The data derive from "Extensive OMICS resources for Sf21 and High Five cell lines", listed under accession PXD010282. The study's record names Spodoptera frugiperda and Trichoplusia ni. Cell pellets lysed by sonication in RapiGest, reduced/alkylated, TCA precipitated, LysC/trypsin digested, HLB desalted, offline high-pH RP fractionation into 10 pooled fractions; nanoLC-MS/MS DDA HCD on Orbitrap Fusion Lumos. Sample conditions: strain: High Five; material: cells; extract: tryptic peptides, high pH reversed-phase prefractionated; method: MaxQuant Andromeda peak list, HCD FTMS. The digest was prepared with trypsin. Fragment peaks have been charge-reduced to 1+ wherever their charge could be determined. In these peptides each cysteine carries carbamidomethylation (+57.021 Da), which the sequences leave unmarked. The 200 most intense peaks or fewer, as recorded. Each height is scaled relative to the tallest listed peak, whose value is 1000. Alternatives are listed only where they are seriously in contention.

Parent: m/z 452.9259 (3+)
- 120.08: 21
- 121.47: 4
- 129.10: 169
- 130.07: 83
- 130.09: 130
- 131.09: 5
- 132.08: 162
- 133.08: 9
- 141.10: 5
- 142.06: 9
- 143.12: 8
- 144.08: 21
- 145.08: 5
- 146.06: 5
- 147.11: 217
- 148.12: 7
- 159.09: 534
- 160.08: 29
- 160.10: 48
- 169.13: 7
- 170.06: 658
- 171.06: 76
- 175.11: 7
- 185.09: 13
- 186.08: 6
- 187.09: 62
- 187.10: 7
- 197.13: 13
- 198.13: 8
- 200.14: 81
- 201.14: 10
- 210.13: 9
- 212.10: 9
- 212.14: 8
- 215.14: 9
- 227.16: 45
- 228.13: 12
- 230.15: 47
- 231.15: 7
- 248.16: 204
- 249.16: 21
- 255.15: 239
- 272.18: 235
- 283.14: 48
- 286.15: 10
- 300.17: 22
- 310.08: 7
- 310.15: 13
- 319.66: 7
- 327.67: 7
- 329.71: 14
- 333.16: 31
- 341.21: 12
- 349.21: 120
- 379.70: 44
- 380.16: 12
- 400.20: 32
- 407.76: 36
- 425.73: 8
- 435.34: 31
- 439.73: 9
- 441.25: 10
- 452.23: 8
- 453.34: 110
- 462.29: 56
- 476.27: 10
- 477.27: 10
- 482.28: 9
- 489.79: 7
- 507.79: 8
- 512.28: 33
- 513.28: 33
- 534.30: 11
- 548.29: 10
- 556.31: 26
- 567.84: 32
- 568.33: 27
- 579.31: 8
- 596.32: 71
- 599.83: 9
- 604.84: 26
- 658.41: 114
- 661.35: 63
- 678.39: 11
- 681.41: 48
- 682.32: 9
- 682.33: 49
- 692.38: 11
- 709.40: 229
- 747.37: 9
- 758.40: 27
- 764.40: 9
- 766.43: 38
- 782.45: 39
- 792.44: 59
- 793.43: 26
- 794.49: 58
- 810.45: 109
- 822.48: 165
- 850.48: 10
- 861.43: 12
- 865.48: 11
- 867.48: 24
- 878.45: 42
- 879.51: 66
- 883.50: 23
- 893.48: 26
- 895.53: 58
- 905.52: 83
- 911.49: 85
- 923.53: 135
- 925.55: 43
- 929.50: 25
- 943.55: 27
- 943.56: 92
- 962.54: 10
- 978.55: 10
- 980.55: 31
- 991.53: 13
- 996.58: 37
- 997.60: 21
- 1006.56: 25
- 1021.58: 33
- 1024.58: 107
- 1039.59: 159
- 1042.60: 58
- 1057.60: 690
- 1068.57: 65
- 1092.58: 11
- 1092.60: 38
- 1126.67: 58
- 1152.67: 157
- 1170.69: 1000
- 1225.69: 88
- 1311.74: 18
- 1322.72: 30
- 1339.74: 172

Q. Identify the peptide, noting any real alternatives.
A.
#1 WLNERPVLTTK (90%)
#2 WINERPVLTTK (5%)
The I/L forms fit the peaks equally well.

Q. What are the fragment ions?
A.
1170.69 → y10
1057.60 → y9
159.09 → W immonium
272.18 → a2
147.11 → y1
248.16 → y2
129.10 → y1-H2O
1039.59 → y9-H2O
1152.67 → y10-H2O
130.09 → y1-NH3
349.21 → y3
658.41 → y6
943.56 → y8
462.29 → y4
682.33 → b5-NH3
160.10 → W immonium 13C
230.15 → y2-H2O
925.55 → y8-H2O
878.45 → b7-NH3
407.76 → y7++
513.28 → internal LNER
400.20 → internal NER
300.17 → b2
249.16 → y2 13C
329.71 → y6++
197.13 → internal PV
991.53 → b8-NH3
228.13 → internal LN
1092.58 → b9-NH3
286.15 → internal ER
439.73 → b7-NH3++
215.14 → internal LT
175.11 → y3++
148.12 → y1 13C
169.13 → internal PV-CO
231.15 → y2-H2O 13C
131.09 → y1-NH3 13C

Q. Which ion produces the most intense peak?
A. m/z 1170.69 is y10: the last 10 residues (LNERPVLTTK), charge 1+.

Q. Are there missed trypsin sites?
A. Zero missed sites.

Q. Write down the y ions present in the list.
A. y1, y2, y3, y4, y6, y7, y8, y9 and y10.